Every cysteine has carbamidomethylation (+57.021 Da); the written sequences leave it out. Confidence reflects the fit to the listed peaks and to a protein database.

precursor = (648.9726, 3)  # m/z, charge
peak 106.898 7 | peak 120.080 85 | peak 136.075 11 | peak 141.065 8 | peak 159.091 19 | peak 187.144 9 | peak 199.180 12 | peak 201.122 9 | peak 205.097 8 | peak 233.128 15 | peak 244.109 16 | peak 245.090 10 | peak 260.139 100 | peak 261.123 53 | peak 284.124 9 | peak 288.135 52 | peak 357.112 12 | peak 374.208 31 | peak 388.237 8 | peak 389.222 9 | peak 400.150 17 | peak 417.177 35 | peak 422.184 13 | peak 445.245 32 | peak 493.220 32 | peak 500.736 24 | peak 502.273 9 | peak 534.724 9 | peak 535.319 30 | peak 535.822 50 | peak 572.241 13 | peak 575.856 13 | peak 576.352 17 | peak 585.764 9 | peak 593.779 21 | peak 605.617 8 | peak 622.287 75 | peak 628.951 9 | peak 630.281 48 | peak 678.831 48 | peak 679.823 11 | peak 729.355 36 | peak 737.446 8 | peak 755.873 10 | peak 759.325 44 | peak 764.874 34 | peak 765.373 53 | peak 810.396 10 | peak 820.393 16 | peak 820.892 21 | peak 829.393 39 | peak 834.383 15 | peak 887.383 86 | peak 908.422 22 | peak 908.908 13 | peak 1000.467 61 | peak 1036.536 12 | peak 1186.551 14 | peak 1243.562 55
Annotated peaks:
y_3 +CSR: 422.184
y_4 +A: 493.220
y_5 +H: 630.281
y_6 +E: 759.325
y_7 +Q: 887.383
y_8 +L: 1000.467
y_8^2: 500.736
y_9 +W: 1186.551
y_9^2: 593.779
y_10 +G: 1243.562
y_10^2: 622.287
y_11^2 +L: 678.831
y_12^2 +T: 729.355
y_13^2 +A: 764.874
y_14^2 +E: 829.393
b_1 +[Delta:H(2)C(2)]-N: 141.065
b_2 +F: 288.135
b_3 +E: 417.177
y_13-H2O^2: 755.873
y_14-H2O^2: 820.393
y_14-NH3^2: 820.892
b_3-NH3: 400.150
b_5-NH3: 572.241
a_2: 260.139
int GW: 244.109
F immonium: 120.080
W immonium: 159.091
y_13^2 M+1: 765.373
Candidate peptides: {"[Delta:H(2)C(2)]-NFEATLGWLQEHACSR": 0.60}
Neutral mass: 1943.896 Da

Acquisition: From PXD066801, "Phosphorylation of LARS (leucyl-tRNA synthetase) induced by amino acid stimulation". The sample comes from Homo sapiens. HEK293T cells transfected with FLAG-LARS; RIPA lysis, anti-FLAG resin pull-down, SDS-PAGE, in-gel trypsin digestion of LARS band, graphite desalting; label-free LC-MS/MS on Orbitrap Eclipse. Conditions of this sample: strain: HEK293T; material: cells; genotype: overexpression of FLAG-tagged LARS; extract: anti-FLAG affinity purification, in-gel digest of LARS band. enzyme=trypsin. For these measurements the instrument was Orbitrap Eclipse.